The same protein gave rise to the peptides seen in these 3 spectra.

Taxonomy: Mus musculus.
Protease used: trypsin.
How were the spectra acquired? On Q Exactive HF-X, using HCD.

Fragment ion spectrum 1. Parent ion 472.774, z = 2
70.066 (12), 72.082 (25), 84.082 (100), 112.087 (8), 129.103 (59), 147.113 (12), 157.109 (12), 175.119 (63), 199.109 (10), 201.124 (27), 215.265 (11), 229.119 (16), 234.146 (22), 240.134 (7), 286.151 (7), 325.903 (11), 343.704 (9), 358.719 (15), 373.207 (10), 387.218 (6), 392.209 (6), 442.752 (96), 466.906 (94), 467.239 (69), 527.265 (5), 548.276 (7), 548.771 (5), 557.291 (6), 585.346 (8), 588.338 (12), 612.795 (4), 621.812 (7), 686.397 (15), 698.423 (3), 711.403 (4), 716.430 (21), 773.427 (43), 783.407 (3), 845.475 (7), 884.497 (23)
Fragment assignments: y1 +K (147.113); y2 +S (234.146); y5 +KPE (588.338); y6 +K (716.430); y6++ (358.719); y7 +E (845.475); b2 +VE (229.119); b6 (711.403); y1-H2O (129.103); y6-H2O (698.423); a2 (201.124); immonium P (70.066); immonium V (72.082); immonium K-NH3 (84.082)
Leading candidate: VEKKPESK
ID confidence: very high, 99%

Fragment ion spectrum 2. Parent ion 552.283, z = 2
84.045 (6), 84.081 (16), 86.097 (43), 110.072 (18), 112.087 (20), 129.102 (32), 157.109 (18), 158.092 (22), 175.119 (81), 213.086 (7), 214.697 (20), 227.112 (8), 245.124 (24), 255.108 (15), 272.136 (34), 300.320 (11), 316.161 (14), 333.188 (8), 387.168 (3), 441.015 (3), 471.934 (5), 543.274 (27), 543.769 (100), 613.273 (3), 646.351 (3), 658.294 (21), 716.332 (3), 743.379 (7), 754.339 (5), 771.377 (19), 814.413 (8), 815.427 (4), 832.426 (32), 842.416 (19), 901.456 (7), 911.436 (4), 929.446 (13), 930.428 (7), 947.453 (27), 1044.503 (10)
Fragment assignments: y1 +R (175.119); y3 +AS (333.188); y6 +EAI (646.351); y7 +W (832.426); y8 +D (947.453); b2 +RD (272.136); b5 +WEA (658.294); b6 +I (771.377); b7 +A (842.416); b8 +S (929.446); y1-H2O (157.109); y1-NH3 (158.092); y2-NH3 (245.124); y3-NH3 (316.161); y7-H2O (814.413); y8-NH3 (930.428); b2-NH3 (255.108); b8-H2O (911.436); a6 (743.379); a8 (901.456); p-H2O++ (543.274); p-NH3++ (543.769); internal WEA (387.168); immonium E-H2O (84.045); immonium L/I (86.097); immonium R-NH3 (112.087)
Leading candidate: RDWEAIASR
ID confidence: very high, 99%

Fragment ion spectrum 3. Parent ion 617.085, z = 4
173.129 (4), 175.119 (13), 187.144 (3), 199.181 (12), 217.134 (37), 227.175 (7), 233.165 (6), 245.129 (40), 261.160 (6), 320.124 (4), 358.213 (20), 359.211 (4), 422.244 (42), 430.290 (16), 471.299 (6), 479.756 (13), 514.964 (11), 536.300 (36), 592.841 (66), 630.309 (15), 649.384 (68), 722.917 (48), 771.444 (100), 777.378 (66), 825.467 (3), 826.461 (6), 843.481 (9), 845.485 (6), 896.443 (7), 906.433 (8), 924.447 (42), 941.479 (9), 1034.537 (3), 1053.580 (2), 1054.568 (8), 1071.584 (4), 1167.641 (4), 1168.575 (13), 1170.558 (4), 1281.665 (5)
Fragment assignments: y1 +R (175.119); y3 +RV (430.290); y7 (843.481); y7++ (422.244); y8++ +D (479.756); y9 +L (1071.584); y9++ (536.300); y10++ +I (592.841); y11++ +I (649.384); y12++ +F (722.917); y13++ +P (771.444); b6 (630.309); b7 +F (777.378); b8 +F (924.447); b10 +PF (1168.575); y7-H2O (825.467); y7-NH3 (826.461); y8-NH3 (941.479); y9-H2O (1053.580); y9-NH3 (1054.568); y10-NH3 (1167.641); b8-H2O (906.433); internal II-CO (199.181); internal FP-CO (217.134); internal II (227.175); internal FI-CO (233.165); internal FP (245.129); internal FI (261.160); internal DGF (320.124); internal PFI (358.213); internal PFII (471.299)
Leading candidate: KTLDDGFFPFIILDAINDRVR
ID confidence: very high, 99%

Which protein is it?
YLP motif-containing protein 1 (Ylpm1, Q9R0I7).

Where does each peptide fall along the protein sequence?
VEKKPESK (1050-1057), KTLDDGFFPFIILDAINDRVR (1159-1179), RDWEAIASR (1308-1316).

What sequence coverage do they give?
Of the 1386 residues in the protein, the peptides cover 38, or 3%.